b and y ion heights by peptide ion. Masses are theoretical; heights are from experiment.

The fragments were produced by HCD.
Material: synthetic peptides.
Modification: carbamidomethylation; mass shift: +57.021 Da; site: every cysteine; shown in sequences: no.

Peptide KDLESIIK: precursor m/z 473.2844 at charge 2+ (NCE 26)
(147.11) 41 y1
(244.13) 7 b2
(260.20) 17 y2
(357.21) 2 b3
(373.28) 2 y3
(460.31) 11 y4
(486.26) 3 b4
(573.29) 5 b5
(589.36) 12 y5
(686.37) 27 b6
(702.44) 35 y6
(799.46) 24 b7
(817.47) 100 y7

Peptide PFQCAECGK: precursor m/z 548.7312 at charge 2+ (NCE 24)
(147.11) 4 y1
(204.13) 8 y2
(245.13) 59 b2
(364.16) 19 y3
(373.19) 33 b3
(426.67) 11 y7++
(493.21) 12 y4
(500.20) 17 y8++
(533.22) 7 b4
(564.24) 18 y5
(604.25) 5 b5
(724.28) 59 y6
(733.30) 9 b6
(852.33) 100 y7
(893.33) 6 b7
(950.35) 1 b8
(999.40) 45 y8

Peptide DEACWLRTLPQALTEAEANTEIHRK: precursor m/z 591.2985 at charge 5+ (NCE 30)
(147.11) 22 y1
(228.14) 2 y5+++
(245.08) 37 b2
(303.21) 10 y2
(316.11) 8 b3
(392.23) 3 y6++
(433.22) 2 y11+++
(440.27) 16 y3
(449.25) 6 y7++
(466.21) 6 b7++
(466.90) 2 y12+++
(476.14) 3 b4
(484.77) 14 y8++
(516.73) 13 b8++
(528.28) 3 y14+++
(549.29) 19 y9++
(553.36) 11 y4
(573.27) 10 b9++
(584.81) 49 y10++
(603.31) 5 y16+++
(621.80) 3 b10++
(649.33) 34 y11++
(682.40) 10 y5
(685.83) 7 b11++
(699.85) 100 y12++
(756.39) 19 y13++
(783.45) 14 y6
(791.91) 12 y14++
(897.49) 14 y7
(968.53) 11 y8
(1032.46) 7 b8
(1097.57) 4 y9
(1145.54) 26 b9
(1168.61) 5 y10

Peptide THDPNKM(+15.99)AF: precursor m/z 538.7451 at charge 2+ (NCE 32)
(166.09) 10 y1
(237.12) 17 y2
(239.11) 100 b2
(354.14) 74 b3
(384.16) 10 y3
(420.69) 12 b7++
(488.22) 11 y8++
(512.25) 11 y4
(693.33) 22 b6
(723.35) 55 y6
(838.38) 22 y7

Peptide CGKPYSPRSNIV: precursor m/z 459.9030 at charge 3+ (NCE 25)
(118.09) 19 y1
(218.06) 3 b2
(231.17) 1 y2
(346.15) 6 b3
(347.15) 2 b6++
(473.73) 1 b8++
(574.27) 100 b10++
(606.27) 1 b5
(630.81) 57 b11++
(685.40) 5 y6
(693.30) 1 b6
(772.43) 1 y7
(1147.53) 2 b10

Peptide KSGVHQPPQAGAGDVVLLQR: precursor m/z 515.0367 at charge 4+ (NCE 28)
(175.12) 4 y1
(208.63) 2 y3++
(216.13) 1 b2
(265.18) 10 y4++
(303.18) 18 y2
(314.71) 7 y5++
(320.51) 1 b9+++
(344.19) 3 b10+++
(363.19) 4 b11+++
(364.24) 2 y6++
(386.87) 3 b12+++
(416.26) 56 y3
(444.22) 3 b14+++
(480.26) 6 b9++
(509.28) 3 b5
(510.27) 3 b16+++
(515.78) 19 b10++
(529.35) 88 y4
(544.29) 18 b11++
(579.80) 11 b12++
(608.32) 6 b13++
(628.41) 43 y5
(637.34) 12 b6
(665.83) 100 b14++
(715.36) 77 b15++
(727.48) 5 y6
(764.90) 32 b16++
(821.44) 7 b17++
(842.51) 1 y7
(899.53) 2 y8
(1087.56) 1 b11

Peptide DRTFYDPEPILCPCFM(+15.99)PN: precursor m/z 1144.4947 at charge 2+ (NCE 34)
(133.06) 8 y1
(230.11) 88 y2
(272.14) 5 b2
(373.18) 2 b3
(377.15) 11 y3
(520.25) 2 b4
(524.22) 1 y4
(561.25) 1 b9++
(683.31) 18 b5
(781.30) 9 y6
(798.34) 100 b6
(895.39) 1 b7
(1024.44) 12 b8

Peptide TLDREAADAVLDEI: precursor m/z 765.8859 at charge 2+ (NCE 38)
(132.10) 8 y1
(215.14) 6 b2
(261.14) 3 y2
(330.17) 4 b3
(376.17) 4 y3
(436.71) 17 b8++
(472.23) 6 b9++
(486.27) 5 b4
(615.31) 6 b5
(686.35) 7 b6
(757.38) 7 b7
(872.41) 100 b8
(943.45) 82 b9
(1042.52) 50 b10
(1155.60) 8 b11
(1270.63) 18 b12
(1399.67) 3 b13

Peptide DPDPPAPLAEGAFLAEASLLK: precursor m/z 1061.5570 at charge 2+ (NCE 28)
(147.11) 4 y1
(213.09) 24 b2
(328.11) 5 b3
(425.17) 38 b4
(531.35) 6 y5
(593.26) 34 b6
(765.43) 20 y15++
(803.39) 7 b8
(844.51) 7 y8
(849.48) 55 y17++
(874.43) 9 b9
(955.52) 100 y19++
(991.58) 8 y9
(1003.47) 6 b10
(1119.64) 15 y11
(1248.68) 14 y12
(1529.86) 48 y15
(1697.95) 35 y17

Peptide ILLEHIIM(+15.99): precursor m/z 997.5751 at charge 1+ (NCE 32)
(166.05) 5 y1
(227.18) 11 b2
(279.14) 6 y2
(340.26) 7 b3
(392.22) 2 y3
(469.30) 8 b4
(529.28) 16 y4
(606.36) 100 b5
(658.32) 3 y5
(719.45) 67 b6
(771.41) 3 y6
(832.53) 16 b7

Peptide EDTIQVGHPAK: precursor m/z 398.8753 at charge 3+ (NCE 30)
(147.11) 28 y1
(158.10) 1 y3++
(218.15) 12 y2
(226.63) 7 y4++
(245.08) 8 b2
(255.15) 15 y5++
(304.68) 17 y6++
(315.20) 100 y3
(346.12) 3 b3
(368.71) 6 y7++
(425.25) 5 y8++
(452.26) 6 y4
(509.28) 44 y5
(608.35) 36 y6
(736.41) 17 y7
(849.49) 1 y8

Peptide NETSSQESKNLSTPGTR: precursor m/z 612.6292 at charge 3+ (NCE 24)
(175.12) 1 y1
(215.62) 4 y4++
(244.09) 27 b2
(266.15) 2 y5++
(309.66) 1 y6++
(333.19) 1 y3
(345.14) 5 b3
(423.23) 1 y8++
(430.24) 20 y4
(432.17) 1 b4
(487.27) 2 y9++
(496.22) 2 b9++
(530.79) 4 y10++
(531.29) 13 y5
(553.24) 8 b10++
(609.78) 8 b11++
(618.32) 29 y6
(653.30) 4 b12++
(659.34) 4 y12++
(702.86) 11 y13++
(703.82) 1 b13++
(731.40) 3 y7
(746.37) 35 y14++
(776.31) 1 b7
(796.90) 100 y15++
(845.45) 3 y8
(861.42) 4 y16++
(863.34) 1 b8
(991.43) 1 b9
(1060.57) 1 y10
(1105.48) 3 b10
(1218.56) 1 b11
(1406.64) 1 b13

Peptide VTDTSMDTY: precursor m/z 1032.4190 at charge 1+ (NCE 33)
(182.08) 33 y1
(201.12) 100 b2
(283.13) 71 y2
(316.15) 85 b3
(398.16) 15 y3
(417.20) 73 b4
(504.23) 38 b5
(529.20) 6 y4
(616.23) 2 y5
(635.27) 17 b6
(717.28) 3 y6
(750.30) 15 b7
(851.35) 6 b8